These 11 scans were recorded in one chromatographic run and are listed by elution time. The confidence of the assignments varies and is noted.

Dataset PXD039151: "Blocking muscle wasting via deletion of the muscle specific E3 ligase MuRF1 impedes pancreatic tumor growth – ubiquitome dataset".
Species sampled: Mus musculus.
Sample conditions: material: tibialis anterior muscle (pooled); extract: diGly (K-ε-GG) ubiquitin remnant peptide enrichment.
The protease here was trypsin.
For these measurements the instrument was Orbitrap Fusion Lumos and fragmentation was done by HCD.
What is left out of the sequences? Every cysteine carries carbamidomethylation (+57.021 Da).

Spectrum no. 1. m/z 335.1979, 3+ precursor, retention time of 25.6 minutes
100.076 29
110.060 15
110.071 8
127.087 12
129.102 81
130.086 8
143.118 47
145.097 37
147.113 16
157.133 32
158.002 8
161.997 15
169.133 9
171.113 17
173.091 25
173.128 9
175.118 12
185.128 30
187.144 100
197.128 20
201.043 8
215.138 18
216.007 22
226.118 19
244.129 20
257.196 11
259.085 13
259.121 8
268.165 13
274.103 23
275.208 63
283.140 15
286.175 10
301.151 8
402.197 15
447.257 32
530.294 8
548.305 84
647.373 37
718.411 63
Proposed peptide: ATIAVTGDKK
Match confidence: firm, 99%
Alternatives: n/a
Peak assignments: y1-H2O (129.102) | y1-NH3 (130.086) | a2 (145.097) | y1 (147.113) | b2 (173.091) | y2-H2O (257.196) | b3-H2O (268.165) | TGD internal (274.103) | y2 (275.208) | b3 (286.175) | GDK internal (301.151) | TGDK internal (402.197) | y4 (447.257) | y5-H2O (530.294) | y5 (548.305) | y6 (647.373) | y7 (718.411)

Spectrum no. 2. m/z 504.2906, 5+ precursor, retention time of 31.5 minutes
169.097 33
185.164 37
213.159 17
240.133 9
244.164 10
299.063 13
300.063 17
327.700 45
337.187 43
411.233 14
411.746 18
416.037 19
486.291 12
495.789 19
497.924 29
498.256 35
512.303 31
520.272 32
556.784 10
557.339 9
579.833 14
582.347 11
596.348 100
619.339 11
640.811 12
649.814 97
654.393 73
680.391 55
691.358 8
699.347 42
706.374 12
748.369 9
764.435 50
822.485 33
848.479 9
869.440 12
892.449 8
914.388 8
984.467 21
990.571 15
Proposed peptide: K[GG]DVKKPAAAPAPAPAPAPAPAK[GG]PK
Match confidence: speculative, 20%
Alternatives: KDVKK[GG]PAAAPAPAPAPAPAPAK[GG]PK (speculative, 10%); KDVK[GG]KPAAAPAPAPAPAPAPAK[GG]PK (speculative, 5%); something unlisted (fair, 65%)
The peaks do not settle the modification site.
Peak assignments under the best match: PA internal (169.097) | PAA internal (240.133) | y2 (244.164) | y5++ (327.700) | APAP internal (337.187) | PAK[GG] internal (411.233) | y7++ (411.746) | y9++ (495.789) | b9++ (512.303) | y4 (557.339) | y11++ (579.833) | b11++ (596.348) | y5 (654.393) | b13++ (680.391) | b15++ (764.435) | y7 (822.485) | b17++ (848.479) | y9 (990.571)

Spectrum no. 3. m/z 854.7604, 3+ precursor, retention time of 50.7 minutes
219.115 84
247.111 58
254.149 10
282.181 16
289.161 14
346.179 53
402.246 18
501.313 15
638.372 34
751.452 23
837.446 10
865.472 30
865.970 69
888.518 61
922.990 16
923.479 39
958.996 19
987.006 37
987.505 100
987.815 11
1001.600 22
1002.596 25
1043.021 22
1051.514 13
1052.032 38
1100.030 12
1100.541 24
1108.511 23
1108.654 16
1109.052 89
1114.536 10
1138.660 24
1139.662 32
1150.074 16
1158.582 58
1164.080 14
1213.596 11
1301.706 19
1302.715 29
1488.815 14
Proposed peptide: M[Oxidation]VVNEGADGGQ[Deamidated]SVYHIHLHVLGGR
Match confidence: tentative, 55%
Alternatives: something unlisted (tentative, 45%)
Peak assignments: a2 (219.115) | b2 (247.111) | b3-CH4SO (282.181) | y3 (289.161) | b3 (346.179) | y4 (402.246) | y5 (501.313) | y6 (638.372) | y7 (751.452) | y15++ (837.446) | y16++ (865.970) | y8 (888.518) | y17++ (923.479) | y18++ (958.996) | y19++ (987.505) | y9 (1001.600) | y9 iso1 (1002.596) | y20-H2O++ (1043.021) | y20++ (1052.032) | y21-H2O++ (1100.030) | y21-NH3++ (1100.541) | y21++ (1109.052) | y10 (1138.660) | y10 iso1 (1139.662) | y22-NH3++ (1150.074) | y22++ (1158.582) | y11 (1301.706) | y11 iso1 (1302.715)

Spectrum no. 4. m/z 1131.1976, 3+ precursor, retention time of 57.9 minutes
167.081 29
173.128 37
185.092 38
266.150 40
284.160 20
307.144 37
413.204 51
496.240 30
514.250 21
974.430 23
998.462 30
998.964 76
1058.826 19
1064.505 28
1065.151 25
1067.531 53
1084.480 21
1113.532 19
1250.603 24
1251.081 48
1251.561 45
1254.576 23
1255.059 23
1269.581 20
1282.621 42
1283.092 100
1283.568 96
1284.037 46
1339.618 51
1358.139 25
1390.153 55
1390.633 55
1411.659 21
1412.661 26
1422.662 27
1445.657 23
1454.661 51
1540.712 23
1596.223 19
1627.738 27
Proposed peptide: SLPSVETLGCTSVICSDKTGTLTTNQ[Deamidated]M[Oxidation]SVCK
Match confidence: speculative, 15%
Alternatives: SLPSVETLGCTSVICSDKTGTLTTN[Deamidated]QM[Oxidation]SVCK (speculative, 15%); something unlisted (fair, 70%)
The peaks do not settle the modification site.
Peak assignments under the best match: a2 (173.128) | PSV-H2O internal (266.150) | PSV internal (284.160) | y2 (307.144) | PSVE internal (413.204) | PSVET internal (514.250) | y17++ (974.430) | y23-CH4SO++ (1251.081) | y22++ (1254.576) | y23++ (1283.092) | y24++ (1339.618) | y25-CH4SO++ (1358.139) | y25++ (1390.153) | y26-CH4SO++ (1422.662) | y26-H2O++ (1445.657) | y26++ (1454.661) | y29++ (1596.223)

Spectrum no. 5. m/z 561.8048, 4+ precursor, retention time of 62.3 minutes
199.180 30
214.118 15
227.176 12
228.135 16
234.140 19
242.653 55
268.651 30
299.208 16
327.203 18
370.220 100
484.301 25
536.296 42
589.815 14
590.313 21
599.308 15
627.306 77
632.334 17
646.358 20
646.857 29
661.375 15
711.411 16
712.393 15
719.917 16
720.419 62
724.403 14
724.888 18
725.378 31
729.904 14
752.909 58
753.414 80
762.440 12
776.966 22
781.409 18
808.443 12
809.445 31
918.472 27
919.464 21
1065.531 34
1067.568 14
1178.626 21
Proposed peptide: RVNPCIGGVILFHETLYQK
Match confidence: firm, 99%
Alternatives: n/a
Peak assignments: GGV internal (214.118) | IGG internal (228.135) | b4++ (234.140) | IGGV internal (327.203) | b3 (370.220) | y9++ (589.815) | a5 (599.308) | b5 (627.306) | y10++ (646.358) | y10++ iso1 (646.857) | y12++ (724.403) | y13++ (752.909) | y13++ iso1 (753.414) | y6 (781.409) | y14++ (809.445) | y7 (918.472) | y8 (1065.531) | y9 (1178.626)

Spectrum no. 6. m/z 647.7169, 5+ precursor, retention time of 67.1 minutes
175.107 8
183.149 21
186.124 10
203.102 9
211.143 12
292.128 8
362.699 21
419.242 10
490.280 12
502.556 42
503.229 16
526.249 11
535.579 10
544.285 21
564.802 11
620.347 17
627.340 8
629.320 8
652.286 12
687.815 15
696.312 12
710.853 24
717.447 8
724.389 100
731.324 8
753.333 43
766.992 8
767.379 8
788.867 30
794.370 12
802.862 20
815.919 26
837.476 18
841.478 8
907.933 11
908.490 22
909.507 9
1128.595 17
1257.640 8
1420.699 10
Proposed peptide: TTGIVLDSGDGVTHNVPIYEGYALPHAIMR with a calcium ion in place of two protons (+37.947 Da) (unlocalised)
Match confidence: tentative, 40%
Alternatives: something unlisted (tentative, 60%)
Peak assignments: a2 (175.107) | PI-CO internal (183.149) | b2 (203.102) | PI internal (211.143) | GYA internal (292.128) | y6++ (362.699) | y3 (419.242) | y4 (490.280) | y14+++ (544.285) | y10++ (564.802) | y5 (627.340) | y11++ (629.320) | b14++ (696.312) | y12++ (710.853) | y6 (724.389) | b15++ (753.333) | b16++ (802.862) | y14++ (815.919) | y7 (837.476) | b18++ (907.933) | y10 (1128.595) | y11 (1257.640) | y12 (1420.699)

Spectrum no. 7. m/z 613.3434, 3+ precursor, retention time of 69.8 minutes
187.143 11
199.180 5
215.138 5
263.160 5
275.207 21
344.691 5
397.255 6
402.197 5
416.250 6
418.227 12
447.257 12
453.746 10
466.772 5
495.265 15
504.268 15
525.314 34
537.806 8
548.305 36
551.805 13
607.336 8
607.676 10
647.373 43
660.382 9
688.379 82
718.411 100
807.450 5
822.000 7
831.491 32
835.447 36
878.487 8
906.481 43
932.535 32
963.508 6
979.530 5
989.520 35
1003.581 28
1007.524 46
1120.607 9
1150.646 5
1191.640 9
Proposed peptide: [Formyl]-RVIQYFATIAVTGDKK
Match confidence: good, 85%
Alternatives: something unlisted (speculative, 15%)
Peak assignments: TI-CO internal (187.143) | TI internal (215.138) | b4++ (263.160) | y2 (275.207) | b5++ (344.691) | b3 (397.255) | TGDK internal (402.197) | y8++ (416.250) | b6++ (418.227) | y4 (447.257) | b7++ (453.746) | y9++ (466.772) | b8-H2O++ (495.265) | b8++ (504.268) | b4 (525.314) | y5 (548.305) | b9-H2O++ (551.805) | precursor-H2O+++ (607.336) | precursor-NH3+++ (607.676) | y6 (647.373) | a5 (660.382) | b5 (688.379) | y7 (718.411) | a6 (807.450) | y8 (831.491) | b6 (835.447) | a7 (878.487) | b7 (906.481) | y9 (932.535) | a8 (979.530) | b8-H2O (989.520) | y10 (1003.581) | b8 (1007.524) | b9 (1120.607) | y11 (1150.646) | b10 (1191.640)

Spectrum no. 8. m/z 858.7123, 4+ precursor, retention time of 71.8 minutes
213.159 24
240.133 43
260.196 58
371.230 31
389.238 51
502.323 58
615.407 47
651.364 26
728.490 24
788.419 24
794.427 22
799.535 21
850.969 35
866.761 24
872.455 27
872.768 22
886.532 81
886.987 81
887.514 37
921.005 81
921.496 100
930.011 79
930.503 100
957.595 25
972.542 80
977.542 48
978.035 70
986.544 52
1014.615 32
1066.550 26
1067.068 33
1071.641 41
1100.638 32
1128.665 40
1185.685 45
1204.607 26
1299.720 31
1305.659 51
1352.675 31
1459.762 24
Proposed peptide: IVVHMAHALKPGEFGLASICNGGGGASALLIEKL isolated at M+1
Match confidence: fair, 75%
Alternatives: IVVHMAHALKPGEFGLASICN[Deamidated]GGGGASALLIEKL (speculative, 5%); something unlisted (speculative, 20%)
Either deamidation, or the instrument picked a heavier isotope.
Peak assignments under the best match: b2 (213.159) | y2 (260.196) | y3-H2O (371.230) | y3 (389.238) | y4 (502.323) | y5 (615.407) | b6 (651.364) | y6 (728.490) | b7 (788.419) | b15++ (794.427) | y7 (799.535) | b16++ (850.969) | b18-H2O++ (921.005) | b18-NH3++ (921.496) | b18++ (930.011) | y9 (957.595) | b9 (972.542) | b19-H2O++ (977.542) | b19-NH3++ (978.035) | b19++ (986.544) | y10 (1014.615) | b20++ (1066.550) | y11 (1071.641) | b10 (1100.638) | y12 (1128.665) | y13 (1185.685) | y14 (1299.720) | y15 (1459.762)

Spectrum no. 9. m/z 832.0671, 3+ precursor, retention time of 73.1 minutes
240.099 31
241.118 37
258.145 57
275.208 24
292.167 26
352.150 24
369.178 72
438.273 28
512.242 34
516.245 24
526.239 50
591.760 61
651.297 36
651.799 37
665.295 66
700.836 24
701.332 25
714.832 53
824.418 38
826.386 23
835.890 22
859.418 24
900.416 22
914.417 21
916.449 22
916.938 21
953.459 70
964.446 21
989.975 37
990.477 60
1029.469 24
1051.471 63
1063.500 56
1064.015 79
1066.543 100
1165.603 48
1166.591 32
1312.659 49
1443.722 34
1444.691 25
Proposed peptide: LQ[Ammonia-loss]QFFNH[Oxidation]HMFVLEQEEYKK
Match confidence: speculative, 35%
Alternatives: something unlisted (fair, 65%)
Peak assignments: Q[Ammonia-loss]Q internal (240.099) | y2 (275.208) | YK internal (292.167) | y3 (438.273) | b8++ (526.239) | b9++ (591.760) | b10++ (665.295) | b11++ (714.832) | y6 (824.418) | precursor-NH3+++ (826.386) | b13++ (835.890) | b7 (914.417) | y7 (953.459) | b15++ (964.446) | b8 (1051.471) | y8 (1066.543) | y9 (1165.603) | y11 (1443.722)

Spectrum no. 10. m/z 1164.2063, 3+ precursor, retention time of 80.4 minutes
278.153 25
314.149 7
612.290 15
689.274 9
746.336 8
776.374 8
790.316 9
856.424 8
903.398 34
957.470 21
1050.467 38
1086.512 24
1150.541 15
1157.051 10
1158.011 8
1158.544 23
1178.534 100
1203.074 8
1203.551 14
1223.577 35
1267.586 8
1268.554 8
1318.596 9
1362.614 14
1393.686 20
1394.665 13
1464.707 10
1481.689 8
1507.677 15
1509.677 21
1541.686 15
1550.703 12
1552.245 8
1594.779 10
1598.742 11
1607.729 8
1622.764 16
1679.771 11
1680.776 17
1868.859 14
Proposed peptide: FRCP[Oxidation]ETLFQ[Ammonia-loss]PSFIGMESAGIHETTYNSIMK
Match confidence: tentative, 40%
Alternatives: something unlisted (tentative, 60%)
Peak assignments: y2 (278.153) | y10++ (612.290) | b5-NH3 (689.274) | b12-H2O++ (746.336) | y14++ (776.374) | b6-NH3 (790.316) | y7 (856.424) | b7-NH3 (903.398) | y8 (957.470) | b8-NH3 (1050.467) | y9 (1086.512) | a9 (1150.541) | y21++ (1157.051) | precursor-NH3+++ (1158.544) | b9 (1178.534) | b21++ (1203.074) | y22-H2O++ (1203.551) | y10 (1223.577) | b22++ (1267.586) | b11 (1362.614) | y12 (1393.686) | y13 (1464.707) | a12 (1481.689) | b12 (1509.677) | b27-H2O++ (1541.686) | b27++ (1550.703) | a13 (1594.779) | b28-NH3++ (1598.742) | b13 (1622.764) | b14 (1679.771) | y15 (1680.776) | y17 (1868.859)

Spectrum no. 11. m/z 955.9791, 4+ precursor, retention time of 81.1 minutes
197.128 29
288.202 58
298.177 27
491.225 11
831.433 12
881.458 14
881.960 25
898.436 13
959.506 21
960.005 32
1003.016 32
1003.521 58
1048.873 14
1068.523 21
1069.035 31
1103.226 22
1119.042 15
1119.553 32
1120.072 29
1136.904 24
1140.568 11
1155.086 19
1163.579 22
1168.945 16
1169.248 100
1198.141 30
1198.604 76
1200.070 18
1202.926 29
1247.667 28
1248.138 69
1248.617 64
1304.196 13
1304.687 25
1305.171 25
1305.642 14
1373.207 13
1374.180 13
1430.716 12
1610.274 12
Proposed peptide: LTTPTYGDLNHLVSATMSGVTTCLRFPGQ[Deamidated]LNADLR
Match confidence: tentative, 55%
Alternatives: LTTPTYGDLNHLVSATMSGVTTCLRFPGQLN[Deamidated]ADLR (speculative, 35%)
The peaks do not settle the modification site.
Peak assignments under the best match: b2-H2O (197.128) | y2 (288.202) | b3-H2O (298.177) | y14++ (831.433) | y15++ (881.960) | y17++ (960.005) | y18++ (1003.521) | y29+++ (1048.873) | y19++ (1069.035) | y30+++ (1103.226) | y20++ (1119.553) | y31+++ (1136.904) | y21++ (1155.086) | y32+++ (1169.248) | y22++ (1198.604) | y33+++ (1202.926) | y23++ (1248.138) | y24++ (1304.687) | y25++ (1373.207)